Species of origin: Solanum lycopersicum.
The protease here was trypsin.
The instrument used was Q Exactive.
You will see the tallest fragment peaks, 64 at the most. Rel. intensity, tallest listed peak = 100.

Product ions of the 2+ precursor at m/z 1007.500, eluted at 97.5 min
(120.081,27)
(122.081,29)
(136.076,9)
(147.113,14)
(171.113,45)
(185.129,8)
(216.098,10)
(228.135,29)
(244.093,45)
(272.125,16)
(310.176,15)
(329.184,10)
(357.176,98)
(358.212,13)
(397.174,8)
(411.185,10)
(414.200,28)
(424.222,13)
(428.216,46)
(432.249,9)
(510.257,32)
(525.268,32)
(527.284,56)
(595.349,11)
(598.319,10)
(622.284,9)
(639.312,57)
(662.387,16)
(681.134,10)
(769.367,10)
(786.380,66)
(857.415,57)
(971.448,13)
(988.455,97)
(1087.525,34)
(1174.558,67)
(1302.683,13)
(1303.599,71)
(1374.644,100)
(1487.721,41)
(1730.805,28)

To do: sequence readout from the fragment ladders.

Charge 2+ and m/z 1007.500 put the neutral mass of the precursor at 2012.985 Da.

Take water plus a proton (19.018) as the start and read the y series from the C-terminus:
y1 147.113: +128.095 = K
y2 310.176: +163.063 = Y
y3 424.222: +114.046 = N
y4 525.268: +101.046 = T
y5 639.312: +114.044 = N
y6 786.380: +147.068 = F
y7 857.415: +71.035 = A
y8 988.455: +131.040 = M
y9 1087.525: +99.070 = V
y10 1174.558: +87.033 = S
y11 1303.599: +129.041 = E
y12 1374.644: +71.045 = A
y13 1487.721: +113.077 = L/I
y15 1730.805: +243.084 = maybe D + Q, or E + N, or G + W; order not shown
Gap from the last y ion to MH+: 283.19 = an unassigned stretch

The b series goes from the N-terminus, and its starting value is a proton (1.007):
b2 171.113: +170.106 = maybe A + V, or G + L/I; order not shown
b? 527.284: +356.171 = an unassigned stretch

Joining the ladders at b 171.113 and y 1730.805: 113.08 = L/I

The steps fix (170.106 Da)L(243.084 Da)LAESVMAFNTNYK, where a mass stands for residues that they leave open. Each L may be isoleucine.

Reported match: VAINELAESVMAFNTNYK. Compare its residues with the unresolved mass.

170.106 = VA (calculated 170.106)
243.084 = NE (calculated 243.086)
Whole peptide: calculated 2012.988 Da, measured 2012.985.

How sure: confident, 99%
Peak annotations: imm. F (120.081) | imm. Y (136.076) | y1 (147.113) | b2 (171.113) | int(AI) (185.129) | int(NT) (216.098) | int(IN) (228.135) | int(NE) (244.093) | y2 (310.176) | int(INE) (357.176) | y3 (424.222) | int(AINE) (428.216) | b5-NH3 (510.257) | y4 (525.268) | b5 (527.284) | y5-NH3 (622.284) | y5 (639.312) | y6 (786.380) | y7 (857.415) | y8 (988.455) | y9 (1087.525) | y10 (1174.558) | y11 (1303.599) | y12 (1374.644) | y13 (1487.721) | y15 (1730.805)